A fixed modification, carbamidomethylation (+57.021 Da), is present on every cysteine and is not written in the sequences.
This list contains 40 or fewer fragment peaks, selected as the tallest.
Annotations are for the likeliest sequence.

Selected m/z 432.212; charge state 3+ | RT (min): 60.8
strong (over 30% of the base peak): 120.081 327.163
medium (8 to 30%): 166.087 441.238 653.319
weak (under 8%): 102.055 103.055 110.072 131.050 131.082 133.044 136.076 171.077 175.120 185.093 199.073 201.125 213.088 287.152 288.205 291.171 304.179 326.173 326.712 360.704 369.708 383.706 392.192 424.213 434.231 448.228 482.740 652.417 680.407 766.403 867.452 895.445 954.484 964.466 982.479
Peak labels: y1 (166.087); b2 (304.179); b3 (441.238); b5 (653.319); b5++ (327.163); b6 (766.403); b6++ (383.706); b7 (895.445); b7++ (448.228); b8 (982.479); b2-NH3 (287.152); b3-NH3 (424.213); b8-H2O (964.466); b8-H2O++ (482.740); a7 (867.452); a8 (954.484); internal PD-CO (185.093); internal PD (213.088); internal PDL (326.173); E immonium (102.055); H immonium (110.072); F immonium (120.081)
Candidates, best first:
1. FRHPDLESFF (0.99)
PTMs: none
Matched intensity: 87%
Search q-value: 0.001
Protein: Fibrinogen alpha chain (FGA, A0A6J2DLB9)
Residues: 522-531
Neutral mass: 1293.614 Da
Cleavage: one end was not made by the enzyme
Residues whose order the peaks leave open: F1-R2, P4-D5

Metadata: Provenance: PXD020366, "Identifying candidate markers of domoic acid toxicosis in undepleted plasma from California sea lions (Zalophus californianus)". Origin (species): Zalophus californianus. Experimental condition: material: plasma, undepleted. Cleavage enzyme: trypsin. The mass spectrometer used for acquisition was Orbitrap Fusion Lumos.